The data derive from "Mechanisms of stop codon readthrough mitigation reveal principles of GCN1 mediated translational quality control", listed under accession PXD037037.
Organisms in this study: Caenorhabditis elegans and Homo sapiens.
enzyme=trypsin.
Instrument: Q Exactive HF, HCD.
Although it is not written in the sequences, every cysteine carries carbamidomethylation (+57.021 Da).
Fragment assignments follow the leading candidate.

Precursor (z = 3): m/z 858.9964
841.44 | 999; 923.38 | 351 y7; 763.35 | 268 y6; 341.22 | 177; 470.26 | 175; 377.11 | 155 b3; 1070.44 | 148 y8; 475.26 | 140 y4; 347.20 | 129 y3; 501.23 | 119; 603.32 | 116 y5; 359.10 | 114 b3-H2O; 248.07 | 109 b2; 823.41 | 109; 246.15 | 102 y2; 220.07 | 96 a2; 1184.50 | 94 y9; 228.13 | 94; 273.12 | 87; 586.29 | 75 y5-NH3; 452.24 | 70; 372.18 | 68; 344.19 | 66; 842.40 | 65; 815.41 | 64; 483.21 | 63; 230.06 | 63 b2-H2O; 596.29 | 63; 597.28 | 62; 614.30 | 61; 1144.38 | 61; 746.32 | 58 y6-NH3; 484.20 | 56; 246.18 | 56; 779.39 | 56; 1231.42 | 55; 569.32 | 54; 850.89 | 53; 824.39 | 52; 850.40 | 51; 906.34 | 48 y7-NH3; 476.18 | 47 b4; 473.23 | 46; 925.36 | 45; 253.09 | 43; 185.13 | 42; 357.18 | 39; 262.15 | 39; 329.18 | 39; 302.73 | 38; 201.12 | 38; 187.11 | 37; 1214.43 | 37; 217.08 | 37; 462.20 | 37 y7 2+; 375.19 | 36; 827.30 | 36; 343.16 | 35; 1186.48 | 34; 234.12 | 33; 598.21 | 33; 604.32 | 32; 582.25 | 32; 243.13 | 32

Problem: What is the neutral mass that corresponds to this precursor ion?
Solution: First m/z − 1.00728, then × 3: 2573.967 Da.

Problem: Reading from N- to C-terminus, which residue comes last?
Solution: R, arginine.

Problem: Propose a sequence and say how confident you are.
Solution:
  CSEVATHDEDSCNFCCQQTAR - secure, 99%

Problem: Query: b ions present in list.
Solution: b2, b3 and b4.